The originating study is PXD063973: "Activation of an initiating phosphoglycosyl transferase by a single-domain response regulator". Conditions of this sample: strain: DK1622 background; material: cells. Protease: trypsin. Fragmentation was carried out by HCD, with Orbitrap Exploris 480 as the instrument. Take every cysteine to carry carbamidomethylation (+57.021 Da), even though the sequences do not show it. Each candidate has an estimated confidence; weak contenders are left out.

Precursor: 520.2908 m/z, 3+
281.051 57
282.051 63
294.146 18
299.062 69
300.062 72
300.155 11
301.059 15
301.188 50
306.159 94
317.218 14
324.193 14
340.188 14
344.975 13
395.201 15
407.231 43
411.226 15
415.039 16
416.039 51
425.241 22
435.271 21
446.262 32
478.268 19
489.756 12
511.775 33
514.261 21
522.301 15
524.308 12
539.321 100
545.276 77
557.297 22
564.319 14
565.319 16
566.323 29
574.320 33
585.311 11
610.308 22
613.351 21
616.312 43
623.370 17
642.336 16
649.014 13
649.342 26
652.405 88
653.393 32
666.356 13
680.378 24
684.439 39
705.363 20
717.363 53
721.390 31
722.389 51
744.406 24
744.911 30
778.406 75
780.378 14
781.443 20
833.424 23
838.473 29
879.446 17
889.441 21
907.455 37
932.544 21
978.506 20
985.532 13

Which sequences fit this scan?
KPLEALEGFQEAVK - 0.90

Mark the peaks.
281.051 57 ?
282.051 63 ?
294.146 18 ?
299.062 69 ?
300.062 72 ?
300.155 11 internal LEG
301.059 15 ?
301.188 50 ?
306.159 94 ?
317.218 14 y3
324.193 14 ?
340.188 14 internal PLE
344.975 13 ?
395.201 15 ?
407.231 43 ?
411.226 15 b8-NH3²⁺
415.039 16 ?
416.039 51 ?
425.241 22 ?
435.271 21 ?
446.262 32 y4
478.268 19 ?
489.756 12 ?
511.775 33 ?
514.261 21 ?
522.301 15 ?
524.308 12 internal PLEAL
539.321 100 b5
545.276 77 ?
557.297 22 b10²⁺
564.319 14 ?
565.319 16 ?
566.323 29 ?
574.320 33 y5
585.311 11 ?
610.308 22 ?
613.351 21 ?
616.312 43 ?
623.370 17 ?
642.336 16 ?
649.014 13 ?
649.342 26 ?
652.405 88 b6
653.393 32 ?
666.356 13 ?
680.378 24 ?
684.439 39 ?
705.363 20 ?
717.363 53 ?
721.390 31 y6
722.389 51 ?
744.406 24 ?
744.911 30 ?
778.406 75 y7
780.378 14 ?
781.443 20 b7
833.424 23 ?
838.473 29 b8
879.446 17 ?
889.441 21 y8-H2O
907.455 37 y8
932.544 21 ?
978.506 20 ?
985.532 13 b9

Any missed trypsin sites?
Zero missed sites.

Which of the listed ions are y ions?
y3, y4, y5, y6, y7 and y8.

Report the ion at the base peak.
The peak at m/z 539.321 belongs to b5, i.e. the first 5 residues (KPLEA), charge 1+.

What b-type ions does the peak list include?
b5, b6, b7, b8, b9 and b10.